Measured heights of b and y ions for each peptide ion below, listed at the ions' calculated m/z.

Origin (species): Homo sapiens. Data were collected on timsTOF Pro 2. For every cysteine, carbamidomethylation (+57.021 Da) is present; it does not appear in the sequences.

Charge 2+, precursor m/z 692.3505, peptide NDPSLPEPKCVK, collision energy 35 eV
624.299 / 100% "b6";
527.246 / 85% "b5";
230.077 / 78% "b2";
631.360 / 76% "y5";
1057.571 / 76% "y9";
857.455 / 74% "y7";
327.130 / 66% "b3";
406.212 / 54% "y3";
1154.624 / 50% "y10";
760.402 / 40% "y6";
1237.588 / 37% "b11";
970.539 / 31% "y8"

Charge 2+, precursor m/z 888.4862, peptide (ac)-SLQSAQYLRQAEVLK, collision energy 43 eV
371.193 / 100% "b3";
488.308 / 96% "y4";
458.225 / 84% "b4";
933.468 / 76% "b8";
1405.780 / 61% "y12";
1217.627 / 56% "b10";
1417.707 / 48% "b12";
1516.775 / 47% "b13";
1089.569 / 45% "b9";
820.384 / 23% "b7"

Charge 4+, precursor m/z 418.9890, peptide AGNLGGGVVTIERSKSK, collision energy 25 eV
474.777 / 100% "y8^2";
524.311 / 84% "y9^2";
413.214 / 59% "b5";
424.253 / 51% "y7^2";
573.846 / 48% "y10^2";
605.373 / 45% "y5";
659.378 / 45% "y13^2";
362.240 / 44% "y3";
1047.616 / 30% "y9";
948.547 / 26% "y8";
734.416 / 22% "y6";
826.442 / 22% "b10";
527.257 / 21% "b7";
630.867 / 21% "y12^2";
847.500 / 15% "y7"

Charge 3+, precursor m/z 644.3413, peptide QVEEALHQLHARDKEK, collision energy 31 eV
631.342 / 100% "y10^2";
442.241 / 79% "y7^2";
228.134 / 75% "b2";
723.402 / 65% "y12^2";
787.924 / 64% "y13^2";
852.445 / 63% "y14^2";
404.250 / 60% "y3";
746.416 / 58% "y6";
892.956 / 58% "b15^2";
357.177 / 55% "b3";
901.979 / 55% "y15^2";
557.257 / 53% "b5";
687.884 / 50% "y11^2";
1124.617 / 38% "y9";
996.559 / 30% "y8";
883.474 / 12% "y7";
486.219 / 8% "b4";
670.341 / 6% "b6"

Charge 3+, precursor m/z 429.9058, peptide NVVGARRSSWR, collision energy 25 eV
488.265 / 100% "y8^2";
346.185 / 42% "y5^2";
424.236 / 37% "y6^2";
448.230 / 35% "y3";
691.363 / 33% "y5";
537.799 / 28% "y9^2";
587.334 / 28% "y10^2";
557.299 / 27% "b10^2";
535.262 / 17% "y4"

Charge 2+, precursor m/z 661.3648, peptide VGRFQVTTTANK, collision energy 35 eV
687.394 / 100% "b6";
433.241 / 68% "y4";
332.193 / 63% "y3";
788.441 / 52% "b7";
1175.617 / 52% "b11";
1061.574 / 43% "b10";
588.325 / 36% "b5";
889.489 / 28% "b8";
990.537 / 14% "b9"

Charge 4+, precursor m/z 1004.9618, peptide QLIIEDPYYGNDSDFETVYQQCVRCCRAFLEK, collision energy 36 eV
242.150 / 100% "b2";
355.234 / 92% "b3";
809.440 / 79% "b7";
1059.506 / 63% "y16^2";
712.388 / 60% "b6";
1135.567 / 58% "b9";
468.318 / 56% "b4";
597.361 / 47% "b5";
972.504 / 47% "b8";
1306.631 / 40% "b11";
1008.982 / 25% "y15^2"

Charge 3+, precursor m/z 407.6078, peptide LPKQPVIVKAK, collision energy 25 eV
505.840 / 100% "y9^2";
346.245 / 96% "y3";
754.519 / 90% "y7";
445.313 / 67% "y4";
282.679 / 67% "b5^2";
558.397 / 66% "y5";
441.792 / 61% "y8^2";
223.160 / 50% "y4^2";
339.239 / 50% "b3";
554.366 / 49% "y10^2";
467.298 / 43% "b4";
279.702 / 39% "y5^2";
882.577 / 30% "y8";
776.503 / 29% "b7";
218.150 / 28% "y2";
663.419 / 23% "b6";
657.466 / 16% "y6";
875.571 / 13% "b8"

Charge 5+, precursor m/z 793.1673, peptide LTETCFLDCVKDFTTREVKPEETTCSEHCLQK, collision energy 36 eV
815.368 / 100% "b13^2";
814.388 / 82% "y6";
445.229 / 63% "b4";
1061.450 / 53% "y8";
916.416 / 45% "b15^2";
901.420 / 45% "y7"